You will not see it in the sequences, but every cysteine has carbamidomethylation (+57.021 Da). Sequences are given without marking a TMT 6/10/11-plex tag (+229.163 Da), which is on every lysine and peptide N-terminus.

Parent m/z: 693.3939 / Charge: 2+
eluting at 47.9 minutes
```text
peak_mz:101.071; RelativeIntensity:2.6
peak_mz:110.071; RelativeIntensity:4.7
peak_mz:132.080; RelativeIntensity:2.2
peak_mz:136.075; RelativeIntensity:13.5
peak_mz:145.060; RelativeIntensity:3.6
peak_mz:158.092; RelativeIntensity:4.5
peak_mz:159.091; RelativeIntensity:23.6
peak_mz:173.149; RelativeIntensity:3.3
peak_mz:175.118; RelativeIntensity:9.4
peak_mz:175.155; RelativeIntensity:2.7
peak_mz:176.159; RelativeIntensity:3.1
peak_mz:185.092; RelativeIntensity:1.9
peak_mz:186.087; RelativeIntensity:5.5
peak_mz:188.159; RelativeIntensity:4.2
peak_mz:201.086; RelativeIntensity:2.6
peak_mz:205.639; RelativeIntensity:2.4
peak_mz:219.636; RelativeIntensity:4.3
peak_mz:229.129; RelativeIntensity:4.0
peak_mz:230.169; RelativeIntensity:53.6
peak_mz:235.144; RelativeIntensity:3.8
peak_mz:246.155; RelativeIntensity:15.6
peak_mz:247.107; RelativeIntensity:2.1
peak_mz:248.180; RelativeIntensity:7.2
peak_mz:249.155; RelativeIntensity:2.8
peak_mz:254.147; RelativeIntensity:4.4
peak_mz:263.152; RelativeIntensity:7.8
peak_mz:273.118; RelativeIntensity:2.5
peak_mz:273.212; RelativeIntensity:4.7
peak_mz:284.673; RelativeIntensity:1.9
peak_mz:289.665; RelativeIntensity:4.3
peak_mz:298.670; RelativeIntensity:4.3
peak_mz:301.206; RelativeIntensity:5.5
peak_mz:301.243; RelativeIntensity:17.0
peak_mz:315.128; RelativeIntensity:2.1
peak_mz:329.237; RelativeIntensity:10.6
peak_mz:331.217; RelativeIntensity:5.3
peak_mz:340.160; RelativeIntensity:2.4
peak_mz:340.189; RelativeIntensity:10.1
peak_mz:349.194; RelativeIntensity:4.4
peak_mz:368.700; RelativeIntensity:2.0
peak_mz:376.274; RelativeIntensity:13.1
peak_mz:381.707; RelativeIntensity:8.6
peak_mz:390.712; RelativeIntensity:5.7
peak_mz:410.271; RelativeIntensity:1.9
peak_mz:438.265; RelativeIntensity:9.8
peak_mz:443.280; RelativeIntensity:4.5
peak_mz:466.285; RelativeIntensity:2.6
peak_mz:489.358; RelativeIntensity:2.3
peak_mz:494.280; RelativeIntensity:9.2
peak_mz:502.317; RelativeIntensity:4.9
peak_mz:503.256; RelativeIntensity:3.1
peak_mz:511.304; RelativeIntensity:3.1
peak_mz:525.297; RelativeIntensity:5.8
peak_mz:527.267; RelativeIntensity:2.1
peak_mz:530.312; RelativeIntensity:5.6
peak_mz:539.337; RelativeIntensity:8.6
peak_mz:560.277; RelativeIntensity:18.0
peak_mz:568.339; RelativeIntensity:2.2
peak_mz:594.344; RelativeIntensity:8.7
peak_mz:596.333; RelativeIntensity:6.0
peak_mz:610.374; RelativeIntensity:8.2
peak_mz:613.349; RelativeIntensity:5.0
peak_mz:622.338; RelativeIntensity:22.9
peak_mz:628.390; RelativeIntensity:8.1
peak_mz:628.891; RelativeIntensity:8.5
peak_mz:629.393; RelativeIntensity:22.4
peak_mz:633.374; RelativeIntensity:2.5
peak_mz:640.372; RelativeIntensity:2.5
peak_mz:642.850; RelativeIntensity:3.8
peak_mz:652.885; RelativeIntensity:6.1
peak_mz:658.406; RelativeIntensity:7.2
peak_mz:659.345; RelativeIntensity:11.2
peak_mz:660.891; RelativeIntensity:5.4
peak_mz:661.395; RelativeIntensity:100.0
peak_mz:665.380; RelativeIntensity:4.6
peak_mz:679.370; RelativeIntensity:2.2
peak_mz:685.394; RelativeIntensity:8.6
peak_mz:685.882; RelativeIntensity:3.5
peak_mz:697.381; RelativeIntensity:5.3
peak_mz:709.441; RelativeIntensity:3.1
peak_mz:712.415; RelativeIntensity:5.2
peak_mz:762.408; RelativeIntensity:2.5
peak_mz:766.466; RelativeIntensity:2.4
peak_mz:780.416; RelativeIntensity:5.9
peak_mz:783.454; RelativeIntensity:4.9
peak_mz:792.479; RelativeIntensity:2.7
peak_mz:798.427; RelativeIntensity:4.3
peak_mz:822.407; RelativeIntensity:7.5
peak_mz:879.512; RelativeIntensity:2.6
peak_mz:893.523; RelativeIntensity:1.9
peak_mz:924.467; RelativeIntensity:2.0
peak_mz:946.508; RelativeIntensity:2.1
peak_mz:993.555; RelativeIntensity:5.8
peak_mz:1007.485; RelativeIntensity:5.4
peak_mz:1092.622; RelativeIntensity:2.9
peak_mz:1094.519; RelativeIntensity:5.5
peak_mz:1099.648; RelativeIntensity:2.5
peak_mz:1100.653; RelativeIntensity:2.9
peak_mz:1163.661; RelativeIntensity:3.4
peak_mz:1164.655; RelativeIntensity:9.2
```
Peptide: VNSM(+15.99)VAYK (90%)
PTMs: oxidation on M4
Formula: C56[13C]8H106N12[15N]2O17S
Theoretical neutral mass: 1384.7790 Da
Cleavages seen: 7 of 7
Protein match: Mitotic spindle assembly checkpoint protein MAD2A (Mad2l1, Q9Z1B5)
Protein positions: 193-200
Fragment ions:
661.40	precursor-CH4SO++
230.17	intact tag
301.24	a1
136.08	imm(Y)
376.27	y1
329.24	b1
539.34	y2
610.37	y3
993.56	y7-CH4SO
530.31	b3
712.42	b5-CH4SO
613.35	b4-CH4SO
783.45	b6-CH4SO
502.32	a3
443.28	b2
709.44	y4
792.48	y5-CH4SO
879.51	y6-CH4SO

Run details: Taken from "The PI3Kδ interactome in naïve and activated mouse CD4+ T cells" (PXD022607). The specimen is from Mus musculus. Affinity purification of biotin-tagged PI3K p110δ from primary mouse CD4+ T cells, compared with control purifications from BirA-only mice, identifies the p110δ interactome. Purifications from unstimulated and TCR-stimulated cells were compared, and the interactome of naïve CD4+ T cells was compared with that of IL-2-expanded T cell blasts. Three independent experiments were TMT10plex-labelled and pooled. Conditions of this sample: material: CD4+ T cell blasts; extract: streptavidin affinity purification; mixed: p110δ-AviTag vs control pull-down, unstimulated vs TCR-stimulated. The digesting enzyme was trypsin. These are HCD spectra acquired on Q Exactive Plus.